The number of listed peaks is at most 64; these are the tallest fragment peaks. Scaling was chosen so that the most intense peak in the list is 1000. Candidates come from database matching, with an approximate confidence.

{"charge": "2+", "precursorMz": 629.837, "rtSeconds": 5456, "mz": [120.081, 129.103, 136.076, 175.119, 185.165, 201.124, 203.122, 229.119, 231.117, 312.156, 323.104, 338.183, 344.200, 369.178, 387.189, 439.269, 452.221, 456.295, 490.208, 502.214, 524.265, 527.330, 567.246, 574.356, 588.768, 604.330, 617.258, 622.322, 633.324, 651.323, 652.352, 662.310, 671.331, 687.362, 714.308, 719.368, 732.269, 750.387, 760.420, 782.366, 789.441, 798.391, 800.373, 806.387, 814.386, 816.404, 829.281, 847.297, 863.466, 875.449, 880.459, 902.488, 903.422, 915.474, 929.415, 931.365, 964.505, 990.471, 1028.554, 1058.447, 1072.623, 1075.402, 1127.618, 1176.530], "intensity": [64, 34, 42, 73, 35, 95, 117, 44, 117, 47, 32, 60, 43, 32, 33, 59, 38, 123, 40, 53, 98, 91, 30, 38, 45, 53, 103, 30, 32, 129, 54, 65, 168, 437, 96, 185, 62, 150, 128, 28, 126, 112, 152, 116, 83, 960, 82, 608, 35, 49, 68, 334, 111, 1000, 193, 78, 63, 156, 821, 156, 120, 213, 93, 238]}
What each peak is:
175.119	y1
456.295	y4
527.330	y5
687.362	y6
816.404	y7
915.474	y8
1028.554	y9
1127.618	y10
231.117	b2
344.200	b3
439.269	y4-NH3
798.391	y7-H2O
203.122	a2
201.124	internal VE-CO
229.119	internal VE
Top candidate: MVIVEC[+57.0215]APAIR
Match probability: 99%
Could also be: nothing close
Chemical formula: C54H95N15O15S2
Bonds covered: 8 of 10
Precursor neutral mass: 1257.659 Da
Likely also present: EAEEEFWYR (2+), giving y2 338.183, y3 524.265, y4 671.331, y5 800.373, y6 929.415

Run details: Organisms in this study: Homo sapiens and Toxoplasma gondii RH. Experimental condition: strain: RH AP2XII-1 mAID / AP2XI-2 mAID; material: infected human foreskin fibroblast cells; genotype: AP2XII-1 and AP2XI-2 conditional double knockdown (auxin-inducible degron); treatment: indole-3-acetic acid (AP2 depletion); time: 48 h; medium: DMEM with 10% fetal bovine serum. Peptides were produced with trypsin as the protease. Which instrument? Q Exactive HF.